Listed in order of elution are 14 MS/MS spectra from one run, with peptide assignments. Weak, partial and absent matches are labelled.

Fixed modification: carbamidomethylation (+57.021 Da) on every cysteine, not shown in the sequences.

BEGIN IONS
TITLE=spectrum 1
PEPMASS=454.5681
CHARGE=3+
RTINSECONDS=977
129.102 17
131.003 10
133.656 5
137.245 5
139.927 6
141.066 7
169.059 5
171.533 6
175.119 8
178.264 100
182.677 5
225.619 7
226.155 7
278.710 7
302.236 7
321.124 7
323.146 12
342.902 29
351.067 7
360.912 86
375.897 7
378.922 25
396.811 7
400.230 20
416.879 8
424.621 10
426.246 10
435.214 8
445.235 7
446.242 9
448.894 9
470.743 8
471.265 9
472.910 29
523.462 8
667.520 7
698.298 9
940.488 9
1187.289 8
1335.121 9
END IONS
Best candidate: ANHVPKDEAGAPR (prob. 90%)
Mods: none
Elemental formula: C57H92N20O19
Neutral mass: 1360.682 Da
Peak assignments:
169.059 b2-NH3
175.119 y1
323.146 b3
400.230 y4
448.894 precursor-NH3 3+
470.743 y9 2+
471.265 y5
940.488 y9

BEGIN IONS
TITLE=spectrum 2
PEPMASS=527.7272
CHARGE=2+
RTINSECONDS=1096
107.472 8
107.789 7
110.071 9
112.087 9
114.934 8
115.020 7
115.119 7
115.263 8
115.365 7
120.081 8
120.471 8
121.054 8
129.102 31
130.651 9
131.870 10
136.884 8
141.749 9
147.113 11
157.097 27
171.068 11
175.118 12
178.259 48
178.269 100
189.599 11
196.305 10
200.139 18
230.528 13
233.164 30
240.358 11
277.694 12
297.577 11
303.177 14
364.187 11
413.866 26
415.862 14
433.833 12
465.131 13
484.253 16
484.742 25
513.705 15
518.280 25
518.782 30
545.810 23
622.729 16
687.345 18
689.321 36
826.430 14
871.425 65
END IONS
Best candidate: KCDSDHHR (prob. 60%) / anything else (prob. 40%)
Neutral mass: 1053.440 Da
Peak assignments:
110.071 imm H
112.087 imm R-NH3
175.118 y1

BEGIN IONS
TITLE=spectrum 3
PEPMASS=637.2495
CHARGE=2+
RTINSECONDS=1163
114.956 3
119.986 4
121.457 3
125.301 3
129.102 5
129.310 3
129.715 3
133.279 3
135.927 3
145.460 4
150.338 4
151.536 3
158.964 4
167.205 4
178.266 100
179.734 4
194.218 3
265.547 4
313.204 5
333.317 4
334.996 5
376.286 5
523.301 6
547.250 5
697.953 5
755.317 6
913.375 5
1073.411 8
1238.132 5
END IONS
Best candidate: AECSAEQCYR (prob. 90%)
Mods: only the fixed ones
Elemental formula: C49H76N16O20S2
Neutral mass: 1272.484 Da
Peak assignments:
755.317 y5
913.375 y7
1073.411 y8

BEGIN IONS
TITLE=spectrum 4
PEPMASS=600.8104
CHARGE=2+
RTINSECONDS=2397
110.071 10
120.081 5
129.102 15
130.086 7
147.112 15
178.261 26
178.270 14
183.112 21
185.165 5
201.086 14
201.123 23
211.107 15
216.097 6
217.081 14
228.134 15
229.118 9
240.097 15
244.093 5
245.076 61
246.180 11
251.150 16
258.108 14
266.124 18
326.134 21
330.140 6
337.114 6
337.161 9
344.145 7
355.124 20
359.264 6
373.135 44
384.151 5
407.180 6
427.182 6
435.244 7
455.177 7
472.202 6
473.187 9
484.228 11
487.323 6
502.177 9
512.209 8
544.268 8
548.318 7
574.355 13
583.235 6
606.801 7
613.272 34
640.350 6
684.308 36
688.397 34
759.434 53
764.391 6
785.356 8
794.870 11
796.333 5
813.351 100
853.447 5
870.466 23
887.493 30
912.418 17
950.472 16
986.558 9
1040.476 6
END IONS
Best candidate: LHWVEFQNK (prob. 90%)
Mods: none
Elemental formula: C57H81N15O14
Neutral mass: 1199.606 Da
Peak assignments:
110.071 imm H
120.081 imm F
129.102 y1-H2O
130.086 y1-NH3
147.112 y1
251.150 b2
544.268 y8 2+
764.391 y6
950.472 y7

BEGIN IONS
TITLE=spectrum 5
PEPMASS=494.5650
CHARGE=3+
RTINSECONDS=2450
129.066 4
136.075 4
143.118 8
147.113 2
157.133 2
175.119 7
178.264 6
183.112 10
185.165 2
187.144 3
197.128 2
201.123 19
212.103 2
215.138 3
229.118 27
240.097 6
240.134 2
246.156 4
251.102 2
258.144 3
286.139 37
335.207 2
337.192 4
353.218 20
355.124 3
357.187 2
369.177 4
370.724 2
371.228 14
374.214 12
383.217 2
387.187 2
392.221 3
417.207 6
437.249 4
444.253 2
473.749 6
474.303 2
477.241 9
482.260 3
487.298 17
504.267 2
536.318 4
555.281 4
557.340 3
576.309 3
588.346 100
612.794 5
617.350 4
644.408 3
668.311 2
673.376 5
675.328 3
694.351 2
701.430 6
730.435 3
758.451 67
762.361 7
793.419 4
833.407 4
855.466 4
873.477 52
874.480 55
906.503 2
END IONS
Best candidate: EQDYLCHVYVR (prob. 90%)
Mods: only the fixed ones
Elemental formula: C65H96N18O20S
Neutral mass: 1480.673 Da
Peak assignments:
136.075 imm Y
175.119 y1
240.097 b2-H2O
337.192 y5 2+
355.124 b3-H2O
417.207 y6 2+
437.249 y3
473.749 y7 2+
536.318 y4
555.281 y8 2+
612.794 y9 2+
668.311 y10-NH3 2+
673.376 y5
833.407 y6
Probable co-eluting peptide: IDGITIQAR [z=2] - b2 229.118, y2 246.156, b3 286.139, y3 374.214, y4 487.298, y5 588.346, y6 701.430, y7 758.451, y8 873.477

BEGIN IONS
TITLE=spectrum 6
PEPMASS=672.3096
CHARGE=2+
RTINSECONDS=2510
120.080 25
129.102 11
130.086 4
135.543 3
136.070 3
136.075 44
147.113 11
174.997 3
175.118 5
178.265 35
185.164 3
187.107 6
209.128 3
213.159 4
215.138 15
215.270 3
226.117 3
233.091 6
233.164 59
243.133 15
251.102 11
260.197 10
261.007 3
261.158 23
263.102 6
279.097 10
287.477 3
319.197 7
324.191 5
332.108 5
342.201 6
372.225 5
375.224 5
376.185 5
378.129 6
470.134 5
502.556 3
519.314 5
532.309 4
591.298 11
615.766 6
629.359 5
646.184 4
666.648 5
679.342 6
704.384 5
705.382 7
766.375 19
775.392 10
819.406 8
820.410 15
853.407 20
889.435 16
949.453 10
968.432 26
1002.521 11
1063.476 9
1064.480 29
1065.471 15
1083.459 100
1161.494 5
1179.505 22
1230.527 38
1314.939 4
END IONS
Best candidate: IFDDSSCSLTAK (prob. 99%)
Mods: only the fixed ones
Elemental formula: C56H90N14O22S
Neutral mass: 1342.605 Da
Peak assignments:
120.080 imm F
129.102 y1-H2O
130.086 y1-NH3
147.113 y1
215.138 int. LT
233.164 a2
261.158 b2
263.102 int. FD
319.197 y3
376.185 b3
378.129 int. FDD
519.314 y5
615.766 y11 2+
679.342 y6
766.375 y7
853.407 y8
968.432 y9
1083.459 y10
1179.505 b11-H2O
1230.527 y11
Probable co-eluting peptide: YDDEDISEDIK [z=2] - y2 260.197, b2 279.097, y3 375.224, y5 591.298, y6 704.384, y7 819.406, y9 1063.476

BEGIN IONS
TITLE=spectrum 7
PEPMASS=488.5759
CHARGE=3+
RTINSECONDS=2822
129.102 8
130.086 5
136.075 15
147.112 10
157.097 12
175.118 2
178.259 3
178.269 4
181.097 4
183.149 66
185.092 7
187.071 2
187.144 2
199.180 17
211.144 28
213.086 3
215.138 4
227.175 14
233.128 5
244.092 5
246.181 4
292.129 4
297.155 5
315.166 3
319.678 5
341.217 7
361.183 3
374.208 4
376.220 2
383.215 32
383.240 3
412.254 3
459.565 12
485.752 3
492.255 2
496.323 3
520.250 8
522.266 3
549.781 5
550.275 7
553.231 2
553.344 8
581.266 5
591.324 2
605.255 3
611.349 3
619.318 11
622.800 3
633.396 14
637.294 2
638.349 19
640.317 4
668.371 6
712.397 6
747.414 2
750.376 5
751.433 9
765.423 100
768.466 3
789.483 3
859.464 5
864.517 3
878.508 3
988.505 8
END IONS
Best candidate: SPYQEFTDHLVK (prob. 99%)
Mods: none
Elemental formula: C67H98N16O21
Neutral mass: 1462.706 Da
Peak assignments:
129.102 y1-H2O
130.086 y1-NH3
136.075 imm Y
147.112 y1
157.097 a2
185.092 b2
246.181 y2
459.565 y11 3+
485.752 y8-H2O 2+
496.323 y4
549.781 y9-H2O 2+
550.275 y9-NH3 2+
553.231 b9 2+
605.255 b5
611.349 y5
640.317 y10 2+
712.397 y6
859.464 y7
988.505 y8

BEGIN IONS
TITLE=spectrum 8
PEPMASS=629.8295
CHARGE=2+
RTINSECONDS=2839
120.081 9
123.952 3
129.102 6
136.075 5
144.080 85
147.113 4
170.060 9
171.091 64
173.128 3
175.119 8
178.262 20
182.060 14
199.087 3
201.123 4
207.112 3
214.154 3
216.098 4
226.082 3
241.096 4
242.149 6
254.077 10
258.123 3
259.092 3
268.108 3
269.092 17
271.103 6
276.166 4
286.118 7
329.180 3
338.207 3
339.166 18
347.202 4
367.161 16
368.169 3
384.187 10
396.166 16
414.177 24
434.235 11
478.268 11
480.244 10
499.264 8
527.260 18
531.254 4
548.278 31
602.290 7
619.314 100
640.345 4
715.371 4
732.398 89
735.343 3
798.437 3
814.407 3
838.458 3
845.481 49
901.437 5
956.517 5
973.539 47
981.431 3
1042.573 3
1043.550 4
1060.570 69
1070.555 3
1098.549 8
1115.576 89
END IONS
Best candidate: HFELGEDKKR (prob. 90%)
Mods: none
Elemental formula: C55H87N17O17
Neutral mass: 1257.644 Da
Peak assignments:
120.081 imm F
175.119 y1
396.166 b3-H2O
414.177 b3
499.264 a4
527.260 b4
715.371 y6-NH3
732.398 y6
845.481 y7
956.517 y8-H2O

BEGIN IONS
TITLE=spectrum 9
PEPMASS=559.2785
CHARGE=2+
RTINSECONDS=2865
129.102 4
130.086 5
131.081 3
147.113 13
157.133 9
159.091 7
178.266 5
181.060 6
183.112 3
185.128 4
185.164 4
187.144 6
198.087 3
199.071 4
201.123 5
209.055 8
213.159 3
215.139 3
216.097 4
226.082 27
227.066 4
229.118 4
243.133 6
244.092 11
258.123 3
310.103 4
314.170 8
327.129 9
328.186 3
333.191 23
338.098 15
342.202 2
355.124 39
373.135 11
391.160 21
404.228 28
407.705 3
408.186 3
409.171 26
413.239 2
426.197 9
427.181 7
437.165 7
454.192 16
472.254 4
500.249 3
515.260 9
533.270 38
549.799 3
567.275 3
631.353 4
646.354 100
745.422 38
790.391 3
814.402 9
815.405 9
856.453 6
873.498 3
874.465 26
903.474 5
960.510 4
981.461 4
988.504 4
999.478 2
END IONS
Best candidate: ENEVLEAWK (prob. 99%)
Mods: none
Elemental formula: C50H76N12O17
Neutral mass: 1116.542 Da
Peak assignments:
129.102 y1-H2O
130.086 y1-NH3
147.113 y1
159.091 imm W
185.164 int. VL-CO
201.123 int. EV-CO
213.159 int. VL
215.139 int. LE-CO
216.097 a2
226.082 b2-H2O
227.066 b2-NH3
229.118 int. EV
243.133 int. LE
244.092 b2
258.123 int. AW
314.170 int. LEA
333.191 y2
342.202 int. EVL
355.124 b3-H2O
373.135 b3
404.228 y3
413.239 int. VLEA
454.192 b4-H2O
500.249 int. LEAW
515.260 y4-H2O
533.270 y4
567.275 b5-H2O
646.354 y5
745.422 y6
856.453 y7-H2O
874.465 y7
988.504 y8

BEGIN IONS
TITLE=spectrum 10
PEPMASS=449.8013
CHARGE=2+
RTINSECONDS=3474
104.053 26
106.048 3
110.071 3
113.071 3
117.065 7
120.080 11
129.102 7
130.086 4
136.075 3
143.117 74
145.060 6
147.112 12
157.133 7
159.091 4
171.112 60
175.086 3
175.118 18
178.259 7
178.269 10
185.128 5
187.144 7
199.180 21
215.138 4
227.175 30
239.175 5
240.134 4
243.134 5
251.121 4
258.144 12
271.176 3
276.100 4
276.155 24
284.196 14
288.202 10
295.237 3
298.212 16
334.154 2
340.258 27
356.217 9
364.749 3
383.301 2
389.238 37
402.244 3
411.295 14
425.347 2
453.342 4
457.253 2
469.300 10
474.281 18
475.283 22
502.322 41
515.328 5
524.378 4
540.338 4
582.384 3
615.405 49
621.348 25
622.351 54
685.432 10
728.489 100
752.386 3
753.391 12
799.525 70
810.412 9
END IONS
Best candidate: VALLLLEK (prob. 99%)
Mods: none
Elemental formula: C43H79N9O11
Neutral mass: 897.588 Da
Peak assignments:
129.102 y1-H2O
130.086 y1-NH3
143.117 a2
147.112 y1
157.133 int. AL-CO
171.112 b2
185.128 int. AL
199.180 int. LL-CO
215.138 int. LE-CO
227.175 int. LL
243.134 int. LE
258.144 y2-H2O
276.155 y2
284.196 b3
298.212 int. ALL
340.258 int. LLL
356.217 int. LLE
364.749 y6 2+
389.238 y3
411.295 int. ALLL
453.342 int. LLLL
469.300 int. LLLE
502.322 y4
615.405 y5
728.489 y6
799.525 y7
Probable co-eluting peptide: SGMFWLR [z=2] - b2 145.060, y1 175.118, b3 276.100, y2 288.202, y3 474.281, y4 621.348, y5 752.386

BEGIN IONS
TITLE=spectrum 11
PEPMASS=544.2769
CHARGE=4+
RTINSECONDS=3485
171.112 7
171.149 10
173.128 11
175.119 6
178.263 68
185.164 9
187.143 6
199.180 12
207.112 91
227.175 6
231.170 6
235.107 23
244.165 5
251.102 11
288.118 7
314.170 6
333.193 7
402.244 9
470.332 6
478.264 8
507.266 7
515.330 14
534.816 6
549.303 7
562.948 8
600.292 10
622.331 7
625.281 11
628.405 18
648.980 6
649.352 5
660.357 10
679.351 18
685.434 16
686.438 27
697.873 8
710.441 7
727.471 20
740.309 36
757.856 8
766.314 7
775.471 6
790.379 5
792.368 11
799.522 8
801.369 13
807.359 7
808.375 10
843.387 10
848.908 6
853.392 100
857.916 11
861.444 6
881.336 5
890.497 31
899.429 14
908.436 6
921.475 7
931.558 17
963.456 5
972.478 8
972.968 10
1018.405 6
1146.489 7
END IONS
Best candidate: TMDRFDDHKGPTISLTQIV (prob. 90%)
Mods: none
Elemental formula: C94H152N26O31S
Neutral mass: 2173.078 Da
Peak assignments:
231.170 y2
757.856 b13 2+
766.314 b6
792.368 b14-H2O 2+
801.369 b14 2+
848.908 b15-H2O 2+
857.916 b15 2+
881.336 b7
899.429 b16-H2O 2+
908.436 b16 2+
963.456 b17-H2O 2+
972.478 b17 2+
1018.405 b8
1146.489 b9
Probable co-eluting peptide: GETLGIIGLGR [z=2] - y1 175.119, b3 288.118, y4 402.244, y5 515.330, y7 685.434

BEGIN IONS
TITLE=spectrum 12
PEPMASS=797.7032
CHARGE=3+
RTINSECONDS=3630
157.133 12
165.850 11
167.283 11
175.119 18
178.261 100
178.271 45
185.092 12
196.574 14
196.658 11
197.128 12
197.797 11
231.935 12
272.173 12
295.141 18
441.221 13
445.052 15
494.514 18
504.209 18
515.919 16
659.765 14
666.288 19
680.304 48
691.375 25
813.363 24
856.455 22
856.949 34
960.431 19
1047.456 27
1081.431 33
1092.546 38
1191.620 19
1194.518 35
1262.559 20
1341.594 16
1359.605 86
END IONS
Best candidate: QITSPYENVPSQSFFSSEESK (prob. 90%)
Mods: none
Elemental formula: C105H155N25O39
Neutral mass: 2390.088 Da
Peak assignments:
504.209 int. PYEN
666.288 y6
680.304 y12 2+
813.363 y7
960.431 y8
1047.456 y9
1262.559 y11
1341.594 y12-H2O
1359.605 y12

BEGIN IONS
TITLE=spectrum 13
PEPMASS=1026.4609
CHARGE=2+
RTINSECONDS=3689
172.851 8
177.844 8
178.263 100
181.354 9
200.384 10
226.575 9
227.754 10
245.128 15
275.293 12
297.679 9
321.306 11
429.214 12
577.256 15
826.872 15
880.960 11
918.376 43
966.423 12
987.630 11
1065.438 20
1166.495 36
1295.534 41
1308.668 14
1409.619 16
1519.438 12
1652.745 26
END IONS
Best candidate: NTPSPFIETFPEDDEASR (prob. 90%)
Mods: none
Elemental formula: C89H130N22O34
Neutral mass: 2050.907 Da
Peak assignments:
245.128 int. PF
429.214 int. PSPF
577.256 y5
826.872 y14 2+
918.376 y8
1065.438 y9
1166.495 y10
1295.534 y11
1652.745 y14

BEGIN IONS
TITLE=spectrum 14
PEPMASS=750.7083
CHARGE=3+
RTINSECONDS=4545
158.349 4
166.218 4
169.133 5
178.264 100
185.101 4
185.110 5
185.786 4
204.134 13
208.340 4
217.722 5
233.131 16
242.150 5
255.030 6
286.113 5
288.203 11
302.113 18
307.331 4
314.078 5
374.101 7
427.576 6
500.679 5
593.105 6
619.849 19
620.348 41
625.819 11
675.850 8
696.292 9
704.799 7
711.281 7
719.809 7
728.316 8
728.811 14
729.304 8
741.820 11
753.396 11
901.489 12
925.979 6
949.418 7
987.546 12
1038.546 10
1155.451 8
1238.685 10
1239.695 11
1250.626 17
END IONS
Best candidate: DWVCALGVVPDHPVLLSGCR (prob. 90%)
Mods: only the fixed ones
Elemental formula: C99H156N28O28S2
Neutral mass: 2249.103 Da
Peak assignments:
302.113 b2
625.819 y11 2+
753.396 y14 2+
901.489 y8
1038.546 y9
1250.626 y11

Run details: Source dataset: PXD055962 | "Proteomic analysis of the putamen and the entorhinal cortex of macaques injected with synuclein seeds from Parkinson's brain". Sample details: organism: Papio (baboon). Proteins were proteolysed with trypsin. Peptides were fragmented with HCD and the spectra were recorded on Orbitrap Fusion Lumos.